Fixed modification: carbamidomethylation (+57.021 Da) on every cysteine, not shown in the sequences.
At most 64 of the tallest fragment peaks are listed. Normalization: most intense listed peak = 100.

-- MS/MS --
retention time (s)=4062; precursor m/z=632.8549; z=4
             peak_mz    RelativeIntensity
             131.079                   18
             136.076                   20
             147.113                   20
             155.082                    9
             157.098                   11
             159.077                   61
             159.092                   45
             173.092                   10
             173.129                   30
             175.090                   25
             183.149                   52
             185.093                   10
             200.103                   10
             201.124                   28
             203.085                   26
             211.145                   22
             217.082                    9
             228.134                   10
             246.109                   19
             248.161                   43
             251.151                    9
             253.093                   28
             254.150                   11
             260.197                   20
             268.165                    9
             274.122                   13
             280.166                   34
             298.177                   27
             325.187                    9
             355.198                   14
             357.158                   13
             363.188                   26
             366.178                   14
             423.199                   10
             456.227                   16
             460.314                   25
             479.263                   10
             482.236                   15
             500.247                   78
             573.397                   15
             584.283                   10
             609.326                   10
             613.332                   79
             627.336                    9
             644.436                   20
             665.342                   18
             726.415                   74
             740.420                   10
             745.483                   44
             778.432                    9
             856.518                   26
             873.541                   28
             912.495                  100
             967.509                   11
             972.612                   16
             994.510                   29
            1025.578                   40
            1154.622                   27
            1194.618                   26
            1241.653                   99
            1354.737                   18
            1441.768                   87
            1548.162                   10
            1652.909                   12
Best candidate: MAATVAQKPGLMGQTAVQTAISILK
How sure: 0.90
Formula: C110H194N30O33S2
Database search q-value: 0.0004
Neutral mass: 2527.390 Da
Order not fixed by the main ion series: M1-A2, T4-A16, S22-I23
Assignments: 147.113 (y1), 175.090 (a2), 203.085 (b2), 260.197 (y2), 274.122 (b3), 357.158 (b4-18), 456.227 (b5-18), 460.314 (y4), 573.397 (y5), 644.436 (y6), 745.483 (y7), 856.518 (y8-17), 873.541 (y8), 972.612 (y9)
Another precursor seems to contribute: TGSPLSLSELWLLHDTK (3+, m/z 633.01): 159.077 (b2), 246.109 (b3), 248.161 (y2), 363.188 (y3), 500.247 (y4), 613.332 (y5), 726.415 (y6), 912.495 (y7), 1025.578 (y8), 1154.622 (y9), 1241.653 (y10), 1354.737 (y11), 1441.768 (y12)

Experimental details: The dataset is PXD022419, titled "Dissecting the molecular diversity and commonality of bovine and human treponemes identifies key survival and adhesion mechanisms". Recorded for this sample: organism: Treponema phagedenis; material: cell pellet. Digestion was done with trypsin. Acquisition was done on Q Exactive.